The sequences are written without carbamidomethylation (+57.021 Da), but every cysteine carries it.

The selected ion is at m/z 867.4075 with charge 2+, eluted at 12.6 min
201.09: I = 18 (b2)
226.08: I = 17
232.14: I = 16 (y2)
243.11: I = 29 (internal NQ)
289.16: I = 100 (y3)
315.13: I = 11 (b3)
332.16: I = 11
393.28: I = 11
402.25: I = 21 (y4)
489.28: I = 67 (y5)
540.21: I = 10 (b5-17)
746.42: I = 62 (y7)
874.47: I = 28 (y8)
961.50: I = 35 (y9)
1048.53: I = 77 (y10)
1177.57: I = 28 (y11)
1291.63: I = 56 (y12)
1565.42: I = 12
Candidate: AENQNESSQGK(+72.02)SIGGR (90%)
Mods: lactylation on K11; Elemental formula: C67H112N24O30; Calculated mass: 1732.7976 Da; Precursor error: +1.6 ppm; Share of listed intensity explained: 92%; Bond coverage: 12 of 15; Species: Homo sapiens; Neutral mass: 1732.800 Da

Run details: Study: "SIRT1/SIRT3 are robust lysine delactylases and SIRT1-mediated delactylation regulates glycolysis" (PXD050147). The biological source of the sample is Homo sapiens. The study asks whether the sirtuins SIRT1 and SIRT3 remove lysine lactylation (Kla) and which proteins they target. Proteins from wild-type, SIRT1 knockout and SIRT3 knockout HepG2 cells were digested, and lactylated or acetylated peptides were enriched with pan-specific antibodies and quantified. The sample: strain: HepG2; material: cells; health: hepatoblastoma; genotype: SIRT1 knockout; extract: lysine lactylation peptide enrichment (pan anti-Kla). Proteolysis: trypsin. Acquisition: HCD on Q Exactive HF.